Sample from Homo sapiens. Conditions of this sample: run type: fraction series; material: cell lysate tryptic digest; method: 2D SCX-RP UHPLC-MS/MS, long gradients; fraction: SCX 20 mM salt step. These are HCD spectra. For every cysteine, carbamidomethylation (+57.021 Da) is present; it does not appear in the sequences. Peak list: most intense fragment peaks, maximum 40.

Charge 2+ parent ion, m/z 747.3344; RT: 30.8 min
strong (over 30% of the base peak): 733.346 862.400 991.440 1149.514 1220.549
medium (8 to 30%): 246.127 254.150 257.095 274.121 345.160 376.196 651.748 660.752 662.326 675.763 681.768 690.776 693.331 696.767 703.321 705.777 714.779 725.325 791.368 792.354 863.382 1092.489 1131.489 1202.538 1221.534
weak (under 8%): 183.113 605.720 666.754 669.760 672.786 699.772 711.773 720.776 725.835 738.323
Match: LCAGTQ(deam)AESAQSNR
Confidence in the match: very strong
Modified residues: deamidation on Q6 | Molecular formula: C57H96N20O25S | Calculated mass: 1492.6576 Da | Precursor error: -2.3 ppm | Explained intensity: 56% | Species: Homo sapiens | Precursor neutral mass: 1492.654 Da
Explained peaks: 376.196 -> y3, 662.326 -> y6, 791.368 -> y7, 862.400 -> y8, 991.440 -> y9, 1092.489 -> y10, 1149.514 -> y11, 1220.549 -> y12, 274.121 -> b2, 345.160 -> b3, 703.321 -> b7, 1131.489 -> y11-H2O, 1202.538 -> y12-H2O, 246.127 -> a2, 738.323 -> precursor-H2O++